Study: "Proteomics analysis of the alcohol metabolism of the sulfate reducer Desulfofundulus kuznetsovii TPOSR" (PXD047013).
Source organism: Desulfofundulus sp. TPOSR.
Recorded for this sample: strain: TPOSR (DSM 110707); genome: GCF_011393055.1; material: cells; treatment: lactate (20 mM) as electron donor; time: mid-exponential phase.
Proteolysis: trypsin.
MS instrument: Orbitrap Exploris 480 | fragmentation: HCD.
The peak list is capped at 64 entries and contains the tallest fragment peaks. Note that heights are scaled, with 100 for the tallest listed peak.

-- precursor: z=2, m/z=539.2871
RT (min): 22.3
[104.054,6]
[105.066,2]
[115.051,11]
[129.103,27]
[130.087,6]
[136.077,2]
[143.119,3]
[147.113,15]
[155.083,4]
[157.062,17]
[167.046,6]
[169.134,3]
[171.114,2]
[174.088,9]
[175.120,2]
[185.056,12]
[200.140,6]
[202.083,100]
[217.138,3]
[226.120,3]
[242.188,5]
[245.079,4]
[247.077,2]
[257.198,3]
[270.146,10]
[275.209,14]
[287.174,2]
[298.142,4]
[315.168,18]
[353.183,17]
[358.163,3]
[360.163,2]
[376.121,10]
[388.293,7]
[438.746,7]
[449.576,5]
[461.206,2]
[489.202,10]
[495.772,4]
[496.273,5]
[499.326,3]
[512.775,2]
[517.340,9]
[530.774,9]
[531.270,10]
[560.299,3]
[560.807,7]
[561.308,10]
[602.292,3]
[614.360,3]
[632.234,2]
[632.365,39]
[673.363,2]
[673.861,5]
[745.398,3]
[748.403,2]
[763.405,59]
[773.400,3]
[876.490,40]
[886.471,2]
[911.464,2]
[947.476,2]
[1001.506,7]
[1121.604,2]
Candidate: SNLMDELKK (firm)
Theoretical neutral mass: 1076.5536 Da | Backbone bonds with an ion: 8 of 8 | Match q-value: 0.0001 | Neutral mass: 1076.560 Da | Residues whose order the peaks leave open: none
Labelled peaks:
* 202.083 = b2
* 763.405 = y6
* 876.490 = y7
* 632.365 = y5
* 129.103 = y1-H2O
* 315.168 = b3
* 147.113 = y1
* 275.209 = y2
* 185.056 = b2-NH3
* 376.121 = int MDE
* 489.202 = int LMDE
* 530.774 = p-NH3 2+
* 517.340 = y4
* 174.088 = a2
* 438.746 = y7 2+
* 388.293 = y3
* 130.087 = y1-NH3
* 104.054 = immonium M
* 242.188 = int LK
* 496.273 = y8 2+ iso1
* 495.772 = y8 2+
* 245.079 = int DE
* 298.142 = b3-NH3
* 358.163 = int DEL
* 257.198 = y2-H2O
* 499.326 = y4-H2O
* 745.398 = y6-H2O
* 614.360 = y5-H2O
* 247.077 = int MD
* 287.174 = a3
* 360.163 = int LMD